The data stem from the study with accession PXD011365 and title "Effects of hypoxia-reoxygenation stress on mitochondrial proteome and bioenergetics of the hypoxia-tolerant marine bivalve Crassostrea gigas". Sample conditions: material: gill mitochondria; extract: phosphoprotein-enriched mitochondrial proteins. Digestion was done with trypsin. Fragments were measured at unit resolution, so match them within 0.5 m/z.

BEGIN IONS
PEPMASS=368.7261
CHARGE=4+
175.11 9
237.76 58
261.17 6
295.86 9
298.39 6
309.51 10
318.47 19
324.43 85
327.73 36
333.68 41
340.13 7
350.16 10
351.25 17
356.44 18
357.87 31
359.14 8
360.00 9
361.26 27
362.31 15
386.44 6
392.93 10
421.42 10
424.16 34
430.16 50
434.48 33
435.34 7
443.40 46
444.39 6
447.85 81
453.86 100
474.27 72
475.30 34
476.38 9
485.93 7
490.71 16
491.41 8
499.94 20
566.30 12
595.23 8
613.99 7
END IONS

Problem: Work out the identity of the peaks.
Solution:
y4+: 474.27
y4++: 237.76
y11+++: 430.16
y12+++ +A: 453.86
b3+ +LAL: 298.39
b6++ +HVL: 324.43
b7++ +H: 392.93
b8++ +T: 443.40
b9++ +L: 499.94
b9+++: 333.68
b11++ +PM: 613.99
y3-H2O+: 359.14

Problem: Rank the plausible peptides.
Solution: LALHVLHTLPMVK
How sure: almost certain, 99%
Also possible: none in contention

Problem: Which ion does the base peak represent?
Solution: At m/z 453.86: y12+++, corresponding to the last 12 residues (ALHVLHTLPMVK), charge 3+.